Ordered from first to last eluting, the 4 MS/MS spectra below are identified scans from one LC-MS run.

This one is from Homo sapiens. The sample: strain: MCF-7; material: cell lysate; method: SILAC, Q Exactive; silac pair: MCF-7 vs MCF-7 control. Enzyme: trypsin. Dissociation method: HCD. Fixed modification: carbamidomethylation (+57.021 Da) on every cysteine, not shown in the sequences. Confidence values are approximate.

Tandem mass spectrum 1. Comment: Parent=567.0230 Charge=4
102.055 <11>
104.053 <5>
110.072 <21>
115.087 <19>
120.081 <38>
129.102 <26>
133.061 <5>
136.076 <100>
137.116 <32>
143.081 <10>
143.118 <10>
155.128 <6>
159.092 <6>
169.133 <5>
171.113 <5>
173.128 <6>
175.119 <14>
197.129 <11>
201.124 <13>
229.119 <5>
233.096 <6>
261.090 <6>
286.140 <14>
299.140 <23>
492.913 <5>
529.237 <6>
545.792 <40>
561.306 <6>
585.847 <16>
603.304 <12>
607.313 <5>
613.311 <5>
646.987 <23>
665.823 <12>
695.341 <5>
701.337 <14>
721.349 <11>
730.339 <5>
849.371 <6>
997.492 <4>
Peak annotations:
175.119 y1
721.349 y7
545.792 y10++
603.304 y11++
492.913 y13+++
613.311 y16+++
646.987 y17+++
701.337 y18+++
299.140 a2
115.087 internal-AA-CO
143.081 internal-AA
173.128 internal-TV-CO
201.124 internal-TV
102.055 Imm-E
120.081 Imm-F
136.076 Imm-Y
Putative peptide: YYTVFDRDN[Deamidated]NRVGFAEAAR (85%)

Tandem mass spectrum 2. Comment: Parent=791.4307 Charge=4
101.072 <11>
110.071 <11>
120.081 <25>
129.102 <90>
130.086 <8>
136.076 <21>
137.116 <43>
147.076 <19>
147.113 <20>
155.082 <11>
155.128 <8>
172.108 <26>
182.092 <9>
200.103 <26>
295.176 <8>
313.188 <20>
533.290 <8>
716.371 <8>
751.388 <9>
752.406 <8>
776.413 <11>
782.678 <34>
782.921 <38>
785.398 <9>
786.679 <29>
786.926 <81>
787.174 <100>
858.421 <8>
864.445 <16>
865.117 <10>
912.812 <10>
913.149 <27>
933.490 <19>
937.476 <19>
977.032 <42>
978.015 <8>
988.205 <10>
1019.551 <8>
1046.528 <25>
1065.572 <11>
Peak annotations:
147.113 y1
937.476 y7
1065.572 y8
533.290 y8++
776.413 y12++
977.032 y16++
912.812 y23+++
988.205 y25+++
200.103 b2
313.188 b3
129.102 y1-H2O
130.086 y1-NH3
182.092 b2-H2O
295.176 b3-H2O
101.072 a1
172.108 a2
786.679 p-H2O++++
786.926 p-NH3++++
136.076 Imm-Y
787.174 p-NH3++++ iso1
913.149 y23+++ iso1
Putative peptide: QALLKQGQDNLSSVKETQKKWAEQYLK picked at isotope +1 (90%)

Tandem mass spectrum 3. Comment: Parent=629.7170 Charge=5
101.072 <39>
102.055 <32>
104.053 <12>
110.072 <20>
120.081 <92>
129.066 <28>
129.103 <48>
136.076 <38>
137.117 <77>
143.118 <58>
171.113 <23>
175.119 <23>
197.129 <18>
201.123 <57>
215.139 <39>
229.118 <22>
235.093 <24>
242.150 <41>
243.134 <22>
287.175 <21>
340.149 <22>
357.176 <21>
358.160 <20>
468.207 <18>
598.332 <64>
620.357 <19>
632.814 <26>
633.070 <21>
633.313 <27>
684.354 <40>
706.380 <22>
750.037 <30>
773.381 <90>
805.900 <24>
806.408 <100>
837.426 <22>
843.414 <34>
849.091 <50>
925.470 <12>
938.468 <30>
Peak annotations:
175.119 y1
287.175 y4++
598.332 y10++
684.354 y12++
805.900 y14++
773.381 y20+++
806.408 y21+++
849.091 y22+++
129.066 b2
242.150 b3
468.207 b5-H2O
101.072 a2
143.118 internal-GL-CO
171.113 internal-GL
197.129 internal-IT-H2O
201.123 internal-TV
215.139 internal-IT
229.118 internal-DL
243.134 internal-LE
340.149 internal-LED-H2O
357.176 internal-DLQ
358.160 internal-LED
102.055 Imm-E
110.072 Imm-H
120.081 Imm-F
Putative peptide: AGLEDLQVAFRAFDQDGDGHITVDELRR picked at isotope +1 (90%)

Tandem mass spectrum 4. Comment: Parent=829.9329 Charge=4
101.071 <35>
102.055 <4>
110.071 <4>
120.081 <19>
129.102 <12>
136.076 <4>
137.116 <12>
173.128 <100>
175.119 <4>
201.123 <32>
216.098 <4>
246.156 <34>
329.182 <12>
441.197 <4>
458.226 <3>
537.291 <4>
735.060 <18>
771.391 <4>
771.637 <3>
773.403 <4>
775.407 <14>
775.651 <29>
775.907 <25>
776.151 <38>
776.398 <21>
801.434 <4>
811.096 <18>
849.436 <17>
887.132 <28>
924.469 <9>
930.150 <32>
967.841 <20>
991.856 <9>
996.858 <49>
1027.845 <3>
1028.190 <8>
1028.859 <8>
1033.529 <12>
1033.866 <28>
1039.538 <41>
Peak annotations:
175.119 y1
246.156 y2
537.291 y9++
801.434 y14++
735.060 y19+++
773.403 y20+++
811.096 y21+++
849.436 y22+++
887.132 y23+++
930.150 y24+++
967.841 y25+++
996.858 y26+++
1039.538 y27+++
201.123 b2
329.182 b3
173.128 a2
216.098 internal-QS
458.226 internal-QSLE
101.071 Imm-Q
102.055 Imm-E
Putative peptide: TVQSLEIDLDSMRNLKASLENSLREVEAR (90%)